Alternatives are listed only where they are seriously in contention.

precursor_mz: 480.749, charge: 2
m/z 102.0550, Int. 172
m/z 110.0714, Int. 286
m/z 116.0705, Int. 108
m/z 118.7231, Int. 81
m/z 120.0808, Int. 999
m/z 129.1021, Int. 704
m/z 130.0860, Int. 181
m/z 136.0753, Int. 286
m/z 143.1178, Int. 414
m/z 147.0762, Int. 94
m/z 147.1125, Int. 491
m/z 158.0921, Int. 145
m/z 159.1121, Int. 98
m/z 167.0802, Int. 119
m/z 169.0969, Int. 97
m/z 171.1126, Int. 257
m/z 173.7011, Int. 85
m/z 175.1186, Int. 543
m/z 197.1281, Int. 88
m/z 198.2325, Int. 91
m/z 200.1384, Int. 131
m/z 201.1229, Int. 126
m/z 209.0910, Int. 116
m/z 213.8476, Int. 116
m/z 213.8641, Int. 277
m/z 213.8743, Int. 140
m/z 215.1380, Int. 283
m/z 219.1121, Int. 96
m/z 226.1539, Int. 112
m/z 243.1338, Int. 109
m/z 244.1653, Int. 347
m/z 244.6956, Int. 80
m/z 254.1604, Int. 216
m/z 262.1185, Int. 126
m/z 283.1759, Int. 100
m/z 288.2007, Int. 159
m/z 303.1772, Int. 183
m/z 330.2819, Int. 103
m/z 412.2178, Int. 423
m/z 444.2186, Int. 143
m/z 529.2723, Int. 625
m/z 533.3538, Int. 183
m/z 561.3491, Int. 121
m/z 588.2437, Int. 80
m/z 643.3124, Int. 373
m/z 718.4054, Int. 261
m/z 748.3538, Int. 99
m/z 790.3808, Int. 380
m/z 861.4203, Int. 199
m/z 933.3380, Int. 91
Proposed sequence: VAFNPEQR (secure, 99%)
Modified residues: none; Bonds covered: 6 of 7; Protein match: Ribosomal RNA processing protein 1 homolog B (Rrp1b, Q91YK2); Taxon: Mus musculus; Observed mass: 959.483 Da; Stretches of unproven order: N4-P5
What each peak is:
* 175.1186 = y1
* 303.1772 = y2
* 643.3124 = y5
* 790.3808 = y6
* 861.4203 = y7
* 171.1126 = b2
* 529.2723 = b5
* 158.0921 = y1-NH3
* 143.1178 = a2
* 102.0550 = imm(E)
* 120.0808 = imm(F)

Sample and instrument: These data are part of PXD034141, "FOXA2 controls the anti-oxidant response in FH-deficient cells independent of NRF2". Sample origin: Mus musculus. For digestion, trypsin was used. The measurements used Q Exactive HF as the mass spectrometer and HCD for fragmentation.